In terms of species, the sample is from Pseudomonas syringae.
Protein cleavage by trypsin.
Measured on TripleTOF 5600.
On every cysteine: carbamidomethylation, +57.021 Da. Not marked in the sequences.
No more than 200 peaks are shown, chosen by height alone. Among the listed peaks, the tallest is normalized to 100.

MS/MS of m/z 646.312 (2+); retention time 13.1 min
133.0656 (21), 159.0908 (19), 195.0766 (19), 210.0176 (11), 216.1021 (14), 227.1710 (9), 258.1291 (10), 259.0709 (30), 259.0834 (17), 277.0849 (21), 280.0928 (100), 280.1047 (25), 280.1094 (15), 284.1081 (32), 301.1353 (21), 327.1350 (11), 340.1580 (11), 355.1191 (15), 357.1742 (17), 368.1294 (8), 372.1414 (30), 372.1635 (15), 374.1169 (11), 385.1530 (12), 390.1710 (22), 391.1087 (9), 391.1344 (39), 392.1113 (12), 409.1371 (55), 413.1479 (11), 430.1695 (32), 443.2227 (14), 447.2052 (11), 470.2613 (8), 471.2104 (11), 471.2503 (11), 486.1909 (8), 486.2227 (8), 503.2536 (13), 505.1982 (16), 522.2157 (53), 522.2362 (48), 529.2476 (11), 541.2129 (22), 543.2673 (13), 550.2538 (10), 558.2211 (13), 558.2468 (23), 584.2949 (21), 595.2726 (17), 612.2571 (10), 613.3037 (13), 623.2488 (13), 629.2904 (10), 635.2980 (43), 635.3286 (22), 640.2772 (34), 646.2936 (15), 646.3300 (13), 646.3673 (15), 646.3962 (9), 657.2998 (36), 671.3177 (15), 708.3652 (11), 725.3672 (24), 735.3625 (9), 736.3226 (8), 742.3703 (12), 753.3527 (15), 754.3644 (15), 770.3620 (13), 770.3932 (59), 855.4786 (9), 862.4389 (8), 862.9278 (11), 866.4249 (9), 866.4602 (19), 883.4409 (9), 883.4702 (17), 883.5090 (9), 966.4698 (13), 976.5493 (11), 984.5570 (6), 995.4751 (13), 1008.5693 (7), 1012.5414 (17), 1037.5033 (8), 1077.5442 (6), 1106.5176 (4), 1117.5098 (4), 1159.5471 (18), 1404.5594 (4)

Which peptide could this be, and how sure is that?
WNEQVIIEM(ox)N (0.99)

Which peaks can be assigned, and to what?
immonium W 159.0908, int EM(ox) 277.0849, y2 280.0928, b2-NH3 284.1081, b2 301.1353, int EQV 357.1742, int IEM(ox) 390.1710, y3-H2O 391.1344, y3-NH3 392.1113, y3 409.1371, b3-NH3 413.1479, b3 430.1695, int EQVI 470.2613, int IIEM(ox) 503.2536, y4-NH3 505.1982, y4 522.2157, b4-NH3 541.2129, b4 558.2211, y5 635.2980, b5-NH3 640.2772, b5 657.2998, b6-NH3 753.3527, b6 770.3932, y7 862.4389, b7-NH3 866.4249, b7 883.4702, b8-NH3 995.4751, b9 1159.5471